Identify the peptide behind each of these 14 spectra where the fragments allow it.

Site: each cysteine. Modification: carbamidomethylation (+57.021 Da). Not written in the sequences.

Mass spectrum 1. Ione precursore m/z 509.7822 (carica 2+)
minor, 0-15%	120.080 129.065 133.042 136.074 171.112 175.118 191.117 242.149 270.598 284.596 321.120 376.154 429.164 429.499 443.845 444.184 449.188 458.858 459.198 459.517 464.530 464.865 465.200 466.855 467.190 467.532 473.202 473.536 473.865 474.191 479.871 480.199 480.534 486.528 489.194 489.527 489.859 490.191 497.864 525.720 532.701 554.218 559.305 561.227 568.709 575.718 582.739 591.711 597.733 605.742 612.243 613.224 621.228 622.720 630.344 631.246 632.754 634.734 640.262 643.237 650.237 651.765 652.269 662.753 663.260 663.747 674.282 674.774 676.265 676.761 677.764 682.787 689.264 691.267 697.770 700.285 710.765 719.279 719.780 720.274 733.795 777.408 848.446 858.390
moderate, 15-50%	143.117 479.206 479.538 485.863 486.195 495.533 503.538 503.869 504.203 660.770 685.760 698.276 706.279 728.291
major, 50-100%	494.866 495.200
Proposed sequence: GLAFAPTDVK
Est. probability: 90%
Residues whose order the peaks leave open: G1-L2, P6-K10
Fragment ions: y5 559.305, y6 630.344, y7 777.408, y8 848.446, b2 171.112, b3 242.149, a2 143.117, imm. F 120.080

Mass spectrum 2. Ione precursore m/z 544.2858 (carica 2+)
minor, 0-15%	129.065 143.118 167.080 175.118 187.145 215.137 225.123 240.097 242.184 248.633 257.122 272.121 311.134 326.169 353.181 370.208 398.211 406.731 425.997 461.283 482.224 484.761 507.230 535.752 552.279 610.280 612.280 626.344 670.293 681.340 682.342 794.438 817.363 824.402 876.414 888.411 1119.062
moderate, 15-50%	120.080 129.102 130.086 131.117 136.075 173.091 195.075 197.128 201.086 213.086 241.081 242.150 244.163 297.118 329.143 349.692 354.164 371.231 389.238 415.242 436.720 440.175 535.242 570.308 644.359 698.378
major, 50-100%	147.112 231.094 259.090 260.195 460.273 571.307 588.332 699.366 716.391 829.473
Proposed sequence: EELQQAELK
Est. probability: 99%
Residues whose order the peaks leave open: none
Fragment ions: y1 147.112, y2 260.195, y3 389.238, y4 460.273, y5 588.332, y6 716.391, y7 829.473, y7++ 415.242, b2 259.090, y1-H2O 129.102, y1-NH3 130.086, y2-H2O 242.184, y3-H2O 371.231, y5-NH3 571.307, y6-H2O 698.378, y6-NH3 699.366, y6-H2O++ 349.692, y7-NH3++ 406.731, b2-H2O 241.081, b3-H2O 354.164, b4-H2O 482.224, b5-H2O 610.280, a2 231.094, internal AE-CO 173.091, internal AE 201.086, internal LQ 242.150, internal QQ 257.122, internal QAE-H2O 311.134, internal QAE 329.143, internal LQQ 370.208

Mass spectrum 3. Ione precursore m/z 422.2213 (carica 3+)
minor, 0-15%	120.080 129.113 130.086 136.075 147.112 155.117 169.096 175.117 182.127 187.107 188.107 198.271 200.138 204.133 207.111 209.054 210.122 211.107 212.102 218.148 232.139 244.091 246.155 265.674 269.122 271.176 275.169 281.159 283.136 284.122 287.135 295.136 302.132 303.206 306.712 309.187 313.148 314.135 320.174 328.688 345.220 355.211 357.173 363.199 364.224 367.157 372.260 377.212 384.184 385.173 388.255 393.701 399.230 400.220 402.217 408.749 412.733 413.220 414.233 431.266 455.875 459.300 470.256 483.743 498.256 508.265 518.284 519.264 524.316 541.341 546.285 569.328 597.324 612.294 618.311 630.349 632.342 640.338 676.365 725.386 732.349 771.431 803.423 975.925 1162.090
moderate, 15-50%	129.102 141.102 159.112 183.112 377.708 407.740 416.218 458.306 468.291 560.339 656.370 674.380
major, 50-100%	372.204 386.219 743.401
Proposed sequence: QVAYKEDQVGK
Est. probability: 85%
Competing matches: QVAYEKDQVGK (confidence 5%)
The order of two neighbouring residues is in doubt.
Residues whose order the peaks leave open: Q1-V2, K5-E6
Fragment ions, assuming the first: y1 147.112, y2 204.133, y3 303.206, y4 431.266, y5 546.285, y7 803.423, y7++ 402.217, y8++ 483.743, y9++ 519.264, y1-H2O 129.102, y1-NH3 130.086, y2-NH3 187.107, y4-NH3 414.233, y7-NH3++ 393.701, b2-H2O 210.122, b2-NH3 211.107, b3-H2O 281.159, a2 200.138, a3 271.176, prec-H2O+++ 416.218, imm. Y 136.075

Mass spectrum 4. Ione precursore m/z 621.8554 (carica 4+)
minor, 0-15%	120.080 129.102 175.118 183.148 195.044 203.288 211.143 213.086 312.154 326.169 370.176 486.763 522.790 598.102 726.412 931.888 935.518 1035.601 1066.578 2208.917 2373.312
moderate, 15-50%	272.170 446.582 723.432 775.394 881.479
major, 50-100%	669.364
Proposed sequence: VKGEVPIPDVLPGFARPPLTEPR
Est. probability: 60%
Competing matches: something else (confidence 40%)
Fragment ions: y1 175.118, y2 272.170, y12++ 669.364, y12+++ 446.582, y16++ 881.479, b7 723.432, b9 935.518, b2-NH3 211.143, internal PD 213.086, internal PDV 312.154, internal EVP 326.169, imm. F 120.080

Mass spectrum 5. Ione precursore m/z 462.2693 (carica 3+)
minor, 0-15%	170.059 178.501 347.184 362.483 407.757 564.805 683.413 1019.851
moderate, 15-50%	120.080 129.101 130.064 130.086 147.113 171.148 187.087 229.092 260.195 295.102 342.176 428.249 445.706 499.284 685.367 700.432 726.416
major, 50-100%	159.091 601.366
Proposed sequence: KEAVAWVNNLLK
Est. probability: 99%
Residues whose order the peaks leave open: K1-V4, N8-L10
Fragment ions: y1 147.113, y2 260.195, y5 601.366, y6 700.432, b4 428.249, b5 499.284, b6 685.367, y1-H2O 129.101, y1-NH3 130.086, y6-NH3 683.413, internal NN 229.092, internal NNL 342.176, imm. W 159.091

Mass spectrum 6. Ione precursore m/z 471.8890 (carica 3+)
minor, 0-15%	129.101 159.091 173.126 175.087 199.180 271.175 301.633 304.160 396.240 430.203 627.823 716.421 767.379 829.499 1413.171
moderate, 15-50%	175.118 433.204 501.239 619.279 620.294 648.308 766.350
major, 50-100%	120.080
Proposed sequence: RADSAFFWEER
Est. probability: 99%
Residues whose order the peaks leave open: R1-S4
Fragment ions: y1 175.118, y2 304.160, y3 433.204, y4 619.279, y5 766.350, b4 430.203, b5 501.239, b6 648.308, y4-NH3++ 301.633, imm. F 120.080, imm. W 159.091

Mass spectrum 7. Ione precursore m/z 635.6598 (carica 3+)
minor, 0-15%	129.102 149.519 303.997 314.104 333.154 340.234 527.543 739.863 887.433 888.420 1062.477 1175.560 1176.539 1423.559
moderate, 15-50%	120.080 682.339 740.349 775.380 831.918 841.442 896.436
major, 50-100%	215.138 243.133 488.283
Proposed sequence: IELADGFDEKEAVPPFK
Est. probability: 90%
Residues whose order the peaks leave open: G6-V13, P14-K17
Fragment ions: y4 488.283, y12++ 682.339, y13++ 739.863, y14++ 775.380, y15++ 831.918, y16++ 896.436, b2 243.133, y1-H2O 129.102, y16-H2O++ 887.433, a2 215.138, imm. F 120.080

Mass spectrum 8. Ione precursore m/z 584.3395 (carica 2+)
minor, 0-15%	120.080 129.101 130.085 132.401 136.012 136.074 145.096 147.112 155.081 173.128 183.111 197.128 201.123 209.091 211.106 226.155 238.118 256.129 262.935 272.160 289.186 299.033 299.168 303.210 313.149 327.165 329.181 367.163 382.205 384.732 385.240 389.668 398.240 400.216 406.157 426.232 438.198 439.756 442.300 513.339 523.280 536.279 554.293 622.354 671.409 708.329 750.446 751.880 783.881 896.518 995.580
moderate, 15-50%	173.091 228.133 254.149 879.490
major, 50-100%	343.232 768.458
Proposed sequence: ATVQPSAAVPVK
Est. probability: 99%
Residues whose order the peaks leave open: A1-T2, S6-A7, P10-V11
Fragment ions: y1 147.112, y3 343.232, y4 442.300, y5 513.339, y7 671.409, y8 768.458, y8++ 384.732, y9 896.518, y10 995.580, b2 173.091, b3 272.160, b4 400.216, y1-H2O 129.101, y1-NH3 130.085, y8-H2O 750.446, y9-NH3 879.490, y9-H2O++ 439.756, b2-H2O 155.081, b3-H2O 254.149, b4-H2O 382.205, a2 145.096, internal TV-CO 173.128, internal TV-H2O 183.111, internal VP 197.128, internal TV 201.123, internal VQ 228.133, internal PSA-H2O 238.118, internal PSA 256.129, internal QPS 313.149, internal PSAA 327.165, internal TVQ 329.181, internal TVQP 426.232

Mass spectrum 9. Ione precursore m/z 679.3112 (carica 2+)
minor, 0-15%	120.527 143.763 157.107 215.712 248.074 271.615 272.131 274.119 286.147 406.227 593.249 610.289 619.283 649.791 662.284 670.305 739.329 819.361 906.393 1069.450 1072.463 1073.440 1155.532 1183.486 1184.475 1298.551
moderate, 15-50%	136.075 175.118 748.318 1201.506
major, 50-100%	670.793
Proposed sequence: REFGEEASYNR
Est. probability: 99%
Residues whose order the peaks leave open: F3-E5
Fragment ions: y1 175.118, y5 610.289, y6 739.329, y9 1072.463, y10 1201.506, b2 286.147, b5 619.283, b6 748.318, b7 819.361, b8 906.393, b9 1069.450, b10 1183.486, y1-H2O 157.107, y2-NH3 272.131, y10-NH3 1184.475, prec-H2O++ 670.305, prec-NH3++ 670.793, imm. Y 136.075

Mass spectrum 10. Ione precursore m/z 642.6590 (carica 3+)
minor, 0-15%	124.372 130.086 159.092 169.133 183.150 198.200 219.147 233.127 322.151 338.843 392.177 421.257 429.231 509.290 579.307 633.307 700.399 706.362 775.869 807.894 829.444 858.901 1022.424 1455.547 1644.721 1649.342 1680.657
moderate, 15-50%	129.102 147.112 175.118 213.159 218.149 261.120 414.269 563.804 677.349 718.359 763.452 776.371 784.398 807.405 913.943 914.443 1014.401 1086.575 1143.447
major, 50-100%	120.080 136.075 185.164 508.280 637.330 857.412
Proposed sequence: VLYDYWEKETGQPVAK
Est. probability: 99%
Residues whose order the peaks leave open: Y5-W6, E7-K8, T10-Q12, P13-V14
Fragment ions: y1 147.112, y2 218.149, y4 414.269, y7 700.399, y8 829.444, y10 1086.575, y12++ 718.359, y13++ 775.869, y14++ 857.412, y15++ 913.943, b2 213.159, y1-H2O 129.102, y1-NH3 130.086, a2 185.164, internal LYD 392.177, imm. Y 136.075, imm. W 159.092, y13++ isotope 776.371, y15++ isotope 914.443

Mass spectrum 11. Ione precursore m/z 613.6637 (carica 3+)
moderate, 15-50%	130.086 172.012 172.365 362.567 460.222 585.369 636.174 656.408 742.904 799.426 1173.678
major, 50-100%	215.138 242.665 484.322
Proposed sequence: ELLSLHGFNGDATPVIR
Est. probability: 60%
Competing matches: something else (confidence 40%)
Fragment ions: y4 484.322, y4++ 242.665, y5 585.369, y6 656.408, a2 215.138

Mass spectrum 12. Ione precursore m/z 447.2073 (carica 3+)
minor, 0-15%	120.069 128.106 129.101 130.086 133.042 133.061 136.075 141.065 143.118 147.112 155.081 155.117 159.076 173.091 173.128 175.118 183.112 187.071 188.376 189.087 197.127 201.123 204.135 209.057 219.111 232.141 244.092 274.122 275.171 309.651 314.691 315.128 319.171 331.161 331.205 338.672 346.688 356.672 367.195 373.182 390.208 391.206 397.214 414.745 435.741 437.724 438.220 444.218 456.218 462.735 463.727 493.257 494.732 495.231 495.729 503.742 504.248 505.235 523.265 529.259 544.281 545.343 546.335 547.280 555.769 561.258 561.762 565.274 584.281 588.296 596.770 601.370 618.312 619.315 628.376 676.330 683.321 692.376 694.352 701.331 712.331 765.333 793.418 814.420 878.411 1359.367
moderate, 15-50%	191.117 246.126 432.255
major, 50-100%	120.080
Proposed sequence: FADQLM[Oxidation]NHGYK
Est. probability: 99%
Residues whose order the peaks leave open: G9-Y10
Fragment ions: y1 147.112, y3 367.195, y4 504.248, y5++ 309.651, y6 765.333, y7 878.411, y8++ 503.742, y9++ 561.258, y10++ 596.770, b2 219.111, y1-H2O 129.101, y1-NH3 130.086, y6-CH4SO 701.331, y7-CH4SO 814.420, y8-NH3++ 495.231, a2 191.117, internal ADQ 315.128, imm. F 120.080, imm. Y 136.075, y8-NH3++ isotope 495.729

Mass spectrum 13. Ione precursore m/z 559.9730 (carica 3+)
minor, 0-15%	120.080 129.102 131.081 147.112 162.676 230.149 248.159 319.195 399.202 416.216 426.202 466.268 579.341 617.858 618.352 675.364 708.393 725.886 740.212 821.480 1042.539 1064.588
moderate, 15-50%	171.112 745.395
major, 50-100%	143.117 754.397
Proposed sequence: GLGTDGLDKIELFATK
Est. probability: 99%
Residues whose order the peaks leave open: G1-L2, G6-L7, D8-K9
Fragment ions: y1 147.112, y2 248.159, y3 319.195, y4 466.268, y5 579.341, y6 708.393, y7 821.480, y9 1064.588, y11++ 617.858, y12++ 675.364, y13++ 725.886, y14++ 754.397, b2 171.112, y1-H2O 129.102, y2-H2O 230.149, y14-H2O++ 745.395, b5-H2O 426.202, a2 143.117, imm. F 120.080

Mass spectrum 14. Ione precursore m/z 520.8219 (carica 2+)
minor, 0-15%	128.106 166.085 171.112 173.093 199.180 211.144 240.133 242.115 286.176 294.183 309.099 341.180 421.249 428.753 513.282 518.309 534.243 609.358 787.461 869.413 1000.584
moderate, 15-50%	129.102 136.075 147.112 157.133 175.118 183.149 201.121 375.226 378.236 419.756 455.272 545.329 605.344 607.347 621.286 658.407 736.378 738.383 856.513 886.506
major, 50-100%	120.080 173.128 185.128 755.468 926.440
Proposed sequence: LATPIGILDK
Est. probability: 99%
Residues whose order the peaks leave open: L1-A2, G6-I7, L8-D9
Fragment ions: y1 147.112, y3 375.226, y5 545.329, y6 658.407, y7 755.468, y7++ 378.236, y8 856.513, y8++ 428.753, b2 185.128, b3 286.176, y1-H2O 129.102, y8-H2O++ 419.756, y9-H2O++ 455.272, a2 157.133, internal PIGILD 609.358

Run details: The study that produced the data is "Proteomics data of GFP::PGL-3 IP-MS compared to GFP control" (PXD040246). The sample comes from Caenorhabditis elegans. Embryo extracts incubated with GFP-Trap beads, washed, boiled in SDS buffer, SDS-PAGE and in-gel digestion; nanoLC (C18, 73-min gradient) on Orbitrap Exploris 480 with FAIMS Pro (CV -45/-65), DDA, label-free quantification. The sample: material: embryos; treatment: heat stress (26 °C); extract: GFP-Trap immunoprecipitation. The peptides come from proteins digested with trypsin. MS instrument: Orbitrap Exploris 480 | fragmentation: HCD.